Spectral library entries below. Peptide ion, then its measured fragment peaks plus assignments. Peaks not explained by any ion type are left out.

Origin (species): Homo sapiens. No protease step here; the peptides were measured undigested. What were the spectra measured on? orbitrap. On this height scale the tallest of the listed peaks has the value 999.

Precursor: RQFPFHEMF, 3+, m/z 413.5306
110.071	805	immonium H
112.087	20	immonium R-NH3
120.081	999	immonium F
166.086	200	y1
239.114	27	int HE-CO
249.099	23	int HE-H2O
257.172	77	a2
265.148	26	b4^2
267.109	74	int HE
268.141	14	b2-NH3
285.135	47	int FH
285.167	200	b2
382.188	33	int PFH
404.241	83	a3
432.235	178	b3
511.230	36	int PFHE
529.291	17	b4
648.362	329	a5
659.333	36	b5-NH3
676.356	887	b5
785.424	250	a6
813.420	257	b6
942.457	134	b7
Est. probability: 0.99